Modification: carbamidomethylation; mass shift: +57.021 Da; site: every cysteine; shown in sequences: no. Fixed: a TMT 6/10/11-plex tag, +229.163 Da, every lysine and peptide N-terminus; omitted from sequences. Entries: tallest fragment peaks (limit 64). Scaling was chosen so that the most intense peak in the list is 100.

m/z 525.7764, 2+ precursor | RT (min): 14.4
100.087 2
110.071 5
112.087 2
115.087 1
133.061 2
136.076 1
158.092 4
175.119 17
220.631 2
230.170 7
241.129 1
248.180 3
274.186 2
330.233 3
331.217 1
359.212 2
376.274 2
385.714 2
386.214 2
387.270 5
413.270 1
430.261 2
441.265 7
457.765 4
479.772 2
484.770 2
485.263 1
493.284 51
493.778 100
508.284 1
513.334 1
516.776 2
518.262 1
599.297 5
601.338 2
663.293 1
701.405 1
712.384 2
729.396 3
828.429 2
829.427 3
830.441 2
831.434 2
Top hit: ELEGAM[Oxidation]R (0.90)
Modified residues: oxidation on M6
Chemical formula: C40[13C]4H76N11[15N]O15S
Theoretical neutral mass: 1049.5378 Da
Share of listed intensity explained: 54%
Observed mass: 1049.538 Da
Annotation: {"Imm-R-NH3": 112.087, "y(1)-NH3": 158.092, "y(1)": 175.119, "cleaved tag": 230.170, "a(1)": 331.217, "b(1)": 359.212, "y(4)-CH4SO": 386.214, "precursor-CH4SO++": 493.778, "precursor-H2O++": 516.776, "b(3)": 601.338, "a(5)": 701.405, "b(5)": 729.396}

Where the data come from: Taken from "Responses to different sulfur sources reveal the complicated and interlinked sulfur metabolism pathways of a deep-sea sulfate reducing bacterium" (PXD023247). The sample was prepared from Oceanidesulfovibrio marinus. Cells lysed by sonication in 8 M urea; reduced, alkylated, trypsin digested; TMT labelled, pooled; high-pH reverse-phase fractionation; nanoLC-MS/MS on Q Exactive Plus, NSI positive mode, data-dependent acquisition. The sample: run type: fraction series; strain: CS1; material: cells. Protease: trypsin. Instrument and fragmentation method: Q Exactive Plus, HCD.